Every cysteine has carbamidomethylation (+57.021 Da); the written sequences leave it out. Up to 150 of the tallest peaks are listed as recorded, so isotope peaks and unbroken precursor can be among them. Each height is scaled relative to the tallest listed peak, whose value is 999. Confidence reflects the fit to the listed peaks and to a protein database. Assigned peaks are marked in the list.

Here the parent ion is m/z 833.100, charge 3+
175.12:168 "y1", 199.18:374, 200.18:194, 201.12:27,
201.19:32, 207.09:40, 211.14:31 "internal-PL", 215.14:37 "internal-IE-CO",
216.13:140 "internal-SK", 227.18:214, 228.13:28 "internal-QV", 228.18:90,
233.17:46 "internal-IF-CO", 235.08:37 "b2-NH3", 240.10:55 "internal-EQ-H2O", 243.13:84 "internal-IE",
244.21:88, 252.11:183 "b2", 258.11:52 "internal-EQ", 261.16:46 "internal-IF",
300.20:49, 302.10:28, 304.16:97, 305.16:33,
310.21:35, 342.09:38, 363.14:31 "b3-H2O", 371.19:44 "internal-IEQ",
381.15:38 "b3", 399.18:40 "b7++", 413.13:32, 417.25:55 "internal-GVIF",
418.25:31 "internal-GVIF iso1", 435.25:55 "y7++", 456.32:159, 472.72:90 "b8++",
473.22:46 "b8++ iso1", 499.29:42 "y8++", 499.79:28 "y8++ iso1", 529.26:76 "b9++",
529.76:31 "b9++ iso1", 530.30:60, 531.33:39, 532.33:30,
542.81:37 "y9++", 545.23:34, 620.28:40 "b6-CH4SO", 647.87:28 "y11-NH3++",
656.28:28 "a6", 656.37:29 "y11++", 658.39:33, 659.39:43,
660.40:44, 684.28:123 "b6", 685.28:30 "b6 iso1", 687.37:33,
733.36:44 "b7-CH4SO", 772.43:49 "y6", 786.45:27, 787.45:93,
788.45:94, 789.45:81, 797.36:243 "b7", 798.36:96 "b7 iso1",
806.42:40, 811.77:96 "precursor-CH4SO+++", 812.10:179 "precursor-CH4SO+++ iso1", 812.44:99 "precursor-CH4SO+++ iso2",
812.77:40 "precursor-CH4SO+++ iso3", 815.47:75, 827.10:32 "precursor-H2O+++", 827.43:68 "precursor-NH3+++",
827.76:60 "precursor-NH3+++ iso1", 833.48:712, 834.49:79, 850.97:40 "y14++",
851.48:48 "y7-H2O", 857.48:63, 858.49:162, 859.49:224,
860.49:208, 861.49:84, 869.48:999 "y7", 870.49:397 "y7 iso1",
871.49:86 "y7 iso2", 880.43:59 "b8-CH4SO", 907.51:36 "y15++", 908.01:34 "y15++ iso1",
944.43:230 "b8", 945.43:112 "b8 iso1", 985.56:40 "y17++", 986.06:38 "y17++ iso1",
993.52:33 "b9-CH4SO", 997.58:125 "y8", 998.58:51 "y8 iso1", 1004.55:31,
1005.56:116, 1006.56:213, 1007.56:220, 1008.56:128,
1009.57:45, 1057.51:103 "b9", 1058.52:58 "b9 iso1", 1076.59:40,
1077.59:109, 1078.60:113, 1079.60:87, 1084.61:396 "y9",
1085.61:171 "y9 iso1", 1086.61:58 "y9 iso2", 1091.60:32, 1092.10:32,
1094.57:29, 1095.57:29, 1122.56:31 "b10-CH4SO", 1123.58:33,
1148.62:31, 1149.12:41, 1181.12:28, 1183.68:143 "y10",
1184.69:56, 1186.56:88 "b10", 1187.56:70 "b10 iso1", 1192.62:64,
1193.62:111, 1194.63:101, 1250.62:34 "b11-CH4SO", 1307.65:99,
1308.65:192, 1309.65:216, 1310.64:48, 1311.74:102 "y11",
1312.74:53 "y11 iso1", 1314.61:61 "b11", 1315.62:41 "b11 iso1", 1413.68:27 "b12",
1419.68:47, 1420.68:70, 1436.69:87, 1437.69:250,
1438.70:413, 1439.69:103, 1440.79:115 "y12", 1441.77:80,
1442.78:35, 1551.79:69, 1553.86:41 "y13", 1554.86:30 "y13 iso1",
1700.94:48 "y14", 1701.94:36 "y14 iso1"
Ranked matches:
* HNEM[Oxidation]GVIFIEQVSKPLENLQR | 0.99
PTMs: oxidation on M4
Chemical formula: C109H177N31O34S
Calculated mass: 2496.2795 Da
Matched intensity: 49%
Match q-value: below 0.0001
Organism: Entamoeba histolytica
Precursor neutral mass: 2496.278 Da
Order taken from the database: H1-N2, G5-V6, L16-Q20

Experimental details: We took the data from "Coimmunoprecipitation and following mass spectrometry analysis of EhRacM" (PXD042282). The sample derives from Entamoeba histolytica HM-1:IMSS. Proteins were digested with trypsin. Mass spectrometer: Orbitrap Fusion Lumos.